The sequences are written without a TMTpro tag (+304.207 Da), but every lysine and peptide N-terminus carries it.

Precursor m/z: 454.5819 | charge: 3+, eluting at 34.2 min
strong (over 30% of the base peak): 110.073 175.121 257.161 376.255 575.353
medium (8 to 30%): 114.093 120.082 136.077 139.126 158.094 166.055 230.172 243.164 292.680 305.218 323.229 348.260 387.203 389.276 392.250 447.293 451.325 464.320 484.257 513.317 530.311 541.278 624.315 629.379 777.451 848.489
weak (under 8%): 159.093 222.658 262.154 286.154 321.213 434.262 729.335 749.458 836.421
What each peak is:
376.255  b1
175.121  y1
575.353  b3
541.278  y5
305.218  whole tag
447.293  b2
624.315  y6-CH4SO
348.260  a1
484.257  y4
387.203  y3
158.094  y1-NH3
Interpretation: AAQVM[Oxidation]GPPDR (prob. 0.99)
Modified residues: oxidation on M5; Chemical formula: C51[13C]7H97N15[15N]2O18S; Calculated mass: 1360.7094 Da; Error: +10.6 ppm; Intensity explained: 37%; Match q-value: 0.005; Protein: Far upstream element (FUSE) binding protein 3 (Fubp3, Q3TIX6); Protein positions: 300-309; Measured neutral mass: 1360.724 Da

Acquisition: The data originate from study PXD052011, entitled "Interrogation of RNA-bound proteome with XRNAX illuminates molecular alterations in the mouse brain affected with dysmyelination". Organism: Mus musculus. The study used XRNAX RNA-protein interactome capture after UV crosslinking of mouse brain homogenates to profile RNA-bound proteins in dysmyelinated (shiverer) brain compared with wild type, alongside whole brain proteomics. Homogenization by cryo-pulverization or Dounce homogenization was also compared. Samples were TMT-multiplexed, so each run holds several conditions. Experimental condition: material: whole brain. Digestion: trypsin. Acquisition: HCD on Q Exactive HF-X.